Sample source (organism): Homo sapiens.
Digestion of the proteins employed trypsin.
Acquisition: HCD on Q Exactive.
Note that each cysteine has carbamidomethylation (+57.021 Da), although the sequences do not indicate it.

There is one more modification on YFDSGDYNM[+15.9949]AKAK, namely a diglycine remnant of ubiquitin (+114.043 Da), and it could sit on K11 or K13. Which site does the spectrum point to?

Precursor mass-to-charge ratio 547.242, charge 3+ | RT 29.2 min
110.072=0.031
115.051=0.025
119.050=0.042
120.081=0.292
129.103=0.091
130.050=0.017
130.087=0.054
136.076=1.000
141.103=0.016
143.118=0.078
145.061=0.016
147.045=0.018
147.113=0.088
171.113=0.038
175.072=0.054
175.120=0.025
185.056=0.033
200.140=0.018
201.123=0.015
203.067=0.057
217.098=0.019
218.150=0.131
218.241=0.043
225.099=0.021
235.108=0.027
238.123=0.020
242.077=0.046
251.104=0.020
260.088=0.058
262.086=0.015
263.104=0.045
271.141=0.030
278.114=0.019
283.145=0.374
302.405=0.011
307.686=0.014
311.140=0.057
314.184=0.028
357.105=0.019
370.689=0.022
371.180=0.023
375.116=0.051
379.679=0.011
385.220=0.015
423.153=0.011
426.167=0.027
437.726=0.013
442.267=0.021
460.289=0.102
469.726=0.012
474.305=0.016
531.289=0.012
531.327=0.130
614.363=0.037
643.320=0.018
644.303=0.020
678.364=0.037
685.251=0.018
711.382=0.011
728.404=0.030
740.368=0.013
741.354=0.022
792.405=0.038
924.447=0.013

The modification is on K11: YFDSGDYNM[+15.9949]AK[+114.0429]AK. K11, not K13, is consistent with y1 at 147.113 and y2 at 218.150.

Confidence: high
Peak labels:
imm F: 120.081
y1-H2O: 129.103
y1-NH3: 130.087
imm Y: 136.076
int(SG): 145.061
y1: 147.113
int(DS-CO): 175.072
int(DS-H2O): 185.056
y2-H2O: 200.140
y2-NH3: 201.123
int(DS): 203.067
y2: 218.150
int(FD-CO): 235.108
int(DSG-H2O): 242.077
int(DSG): 260.088
int(NM[+15.9949]): 262.086
int(FD): 263.104
int(YN): 278.114
a2: 283.145
b2: 311.140
int(AK[+114.0429]): 314.184
int(DSGD): 375.116
int(AK[+114.0429]A): 385.220
int(SGDY): 423.153
b3: 426.167
y3: 460.289
y7-NH3^2: 469.726
y4: 531.327
y5-CH4SO: 614.363
y5: 678.364
b6: 685.251
y6-CH4SO: 728.404
y6: 792.405